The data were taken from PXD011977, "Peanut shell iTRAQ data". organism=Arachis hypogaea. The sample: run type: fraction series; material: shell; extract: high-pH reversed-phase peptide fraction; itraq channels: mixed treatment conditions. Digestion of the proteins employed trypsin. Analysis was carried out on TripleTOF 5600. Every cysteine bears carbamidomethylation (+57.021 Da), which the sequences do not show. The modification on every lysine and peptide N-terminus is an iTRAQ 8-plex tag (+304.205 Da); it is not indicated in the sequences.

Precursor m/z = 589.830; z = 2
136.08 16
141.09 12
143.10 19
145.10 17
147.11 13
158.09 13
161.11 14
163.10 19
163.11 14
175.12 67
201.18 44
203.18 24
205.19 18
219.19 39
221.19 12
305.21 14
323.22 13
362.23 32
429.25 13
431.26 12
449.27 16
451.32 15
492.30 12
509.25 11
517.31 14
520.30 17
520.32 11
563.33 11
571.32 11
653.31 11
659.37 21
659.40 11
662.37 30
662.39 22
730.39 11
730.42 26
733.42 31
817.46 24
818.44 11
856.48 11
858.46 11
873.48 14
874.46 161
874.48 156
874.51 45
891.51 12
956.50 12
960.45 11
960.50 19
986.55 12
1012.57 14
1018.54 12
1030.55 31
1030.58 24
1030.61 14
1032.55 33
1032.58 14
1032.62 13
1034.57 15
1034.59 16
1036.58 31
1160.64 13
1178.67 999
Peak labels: parent at 1178.67 | y1 at 175.12 | b1 at 362.23 | b6 at 733.42 | b5 at 662.37 | y8 at 730.42 | y9 at 817.46 | y7 at 659.37 | b3 at 520.30 | b2 at 449.27 | b8-H2O at 873.48 | y5 at 517.31 | y4-NH3 at 429.25 | y1-NH3 at 158.09 | b8 at 891.51 | a3 at 492.30 | b2-H2O at 431.26 | b9-H2O at 986.55 | y6-NH3 at 571.32
Shortlist:
#1 GSAAAAASLR (secure, 99%)
Theoretical neutral mass: 1177.6722 Da; Bonds covered: 7 of 9; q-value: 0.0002; Precursor neutral mass: 1177.645 Da; Residues the ladder does not order: A7-S8